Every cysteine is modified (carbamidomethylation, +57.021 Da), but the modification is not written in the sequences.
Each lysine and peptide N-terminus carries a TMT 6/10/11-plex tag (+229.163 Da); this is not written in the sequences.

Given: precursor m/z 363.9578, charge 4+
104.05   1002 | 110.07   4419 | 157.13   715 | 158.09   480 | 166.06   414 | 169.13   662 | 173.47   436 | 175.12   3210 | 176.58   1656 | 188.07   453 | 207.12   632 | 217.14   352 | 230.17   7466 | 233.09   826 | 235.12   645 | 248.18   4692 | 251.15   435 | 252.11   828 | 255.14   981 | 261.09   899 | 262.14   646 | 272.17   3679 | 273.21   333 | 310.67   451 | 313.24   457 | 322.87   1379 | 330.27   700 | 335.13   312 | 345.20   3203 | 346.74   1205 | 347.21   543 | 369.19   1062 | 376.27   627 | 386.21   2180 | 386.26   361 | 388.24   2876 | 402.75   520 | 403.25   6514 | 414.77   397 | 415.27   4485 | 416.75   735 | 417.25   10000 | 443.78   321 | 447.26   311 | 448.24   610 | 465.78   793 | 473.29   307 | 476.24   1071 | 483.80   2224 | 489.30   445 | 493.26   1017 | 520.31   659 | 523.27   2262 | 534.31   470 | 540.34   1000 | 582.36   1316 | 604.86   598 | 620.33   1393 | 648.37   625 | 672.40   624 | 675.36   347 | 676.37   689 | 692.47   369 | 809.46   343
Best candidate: DMKPHNPR
How sure: secure, 99%
Formula: C57[13C]8H107N17[15N]2O16S | Share of listed intensity explained: 52% | Bond coverage: 7 of 7 | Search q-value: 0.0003 | Precursor neutral mass: 1451.802 Da
Explained peaks:
mz,ion
104.05,imm(M)
110.07,imm(H)
158.09,y1-NH3
175.12,y1
207.12,internal PH-CO
230.17,tag ion
235.12,internal PH
252.11,internal HN
255.14,y2-NH3
262.14,y4^2
272.17,y2
310.67,y5^2
345.20,b1
369.19,y3-NH3
386.21,y3
417.25,b3^2
448.24,a2
465.78,b4^2
476.24,b2
489.30,internal MK
523.27,y4
534.31,b5^2
620.33,y5

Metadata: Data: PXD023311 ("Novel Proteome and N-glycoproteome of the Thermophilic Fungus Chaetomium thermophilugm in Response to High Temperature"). Sample origin: Thermochaetoides thermophila. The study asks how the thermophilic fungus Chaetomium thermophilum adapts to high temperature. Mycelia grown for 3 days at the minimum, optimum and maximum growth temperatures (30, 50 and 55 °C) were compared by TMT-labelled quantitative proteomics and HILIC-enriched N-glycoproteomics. Sample conditions: strain: CGMCC 3.17990; material: mycelium; medium: CCM medium; time: 3 days growth; temperature: 30, 50 and 55 °C mixed in one TMT set; fraction: 13. Enzymatic digestion was performed using trypsin. Fragmentation: HCD; instrument: Q Exactive Plus.